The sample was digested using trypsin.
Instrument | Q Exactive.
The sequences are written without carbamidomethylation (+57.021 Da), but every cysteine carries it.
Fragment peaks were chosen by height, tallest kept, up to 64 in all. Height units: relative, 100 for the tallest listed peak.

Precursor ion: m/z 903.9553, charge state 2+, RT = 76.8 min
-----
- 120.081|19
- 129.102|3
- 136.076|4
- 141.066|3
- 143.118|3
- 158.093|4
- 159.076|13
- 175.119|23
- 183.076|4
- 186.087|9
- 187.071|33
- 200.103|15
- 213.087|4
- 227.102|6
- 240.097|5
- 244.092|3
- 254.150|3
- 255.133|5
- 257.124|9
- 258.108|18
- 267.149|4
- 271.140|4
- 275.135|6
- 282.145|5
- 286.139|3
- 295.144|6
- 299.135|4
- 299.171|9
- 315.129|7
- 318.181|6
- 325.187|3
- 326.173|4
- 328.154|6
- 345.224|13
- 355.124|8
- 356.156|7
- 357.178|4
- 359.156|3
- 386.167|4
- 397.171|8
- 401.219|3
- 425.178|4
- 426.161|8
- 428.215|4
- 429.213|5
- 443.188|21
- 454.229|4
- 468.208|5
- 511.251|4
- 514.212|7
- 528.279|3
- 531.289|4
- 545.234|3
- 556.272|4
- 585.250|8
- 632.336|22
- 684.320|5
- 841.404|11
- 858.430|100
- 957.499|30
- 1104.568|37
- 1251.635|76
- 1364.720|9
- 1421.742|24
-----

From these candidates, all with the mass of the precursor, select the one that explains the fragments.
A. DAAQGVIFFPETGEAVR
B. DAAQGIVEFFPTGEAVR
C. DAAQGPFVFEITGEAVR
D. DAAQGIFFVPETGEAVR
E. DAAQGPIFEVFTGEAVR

Choice D (DAAQGIFFVPETGEAVR). Matching b and y ions: 11 for A, 12 for B, 10 for C, 15 for D and 10 for E.

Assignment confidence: high
Explained peaks: y8 at 858.430, y11 at 1251.635, y10 at 1104.568, b2 at 187.071, y9 at 957.499, y13 at 1421.742, y1 at 175.119, y6 at 632.336, b5 at 443.188, Imm-F at 120.081, b3 at 258.108, int. AQ at 200.103, y3 at 345.224, a2 at 159.076, y8-NH3 at 841.404, y12 at 1364.720, int. QG at 186.087, int. AQG at 257.124, int. QGI at 299.171, int. PETGEA at 585.250, b5-NH3 at 426.161, int. PETGE at 514.212, int. FF at 295.144, int. GIF at 318.181, int. PE at 227.102, b3-H2O at 240.097, y5 at 531.289, int. FF-CO at 267.149, b5-H2O at 425.178, b4 at 386.167, int. GEAV at 357.178, int. VPE at 326.173, b6 at 556.272, y1-NH3 at 158.093, int. AAQ at 271.140, a6 at 528.279, int. TGEA at 359.156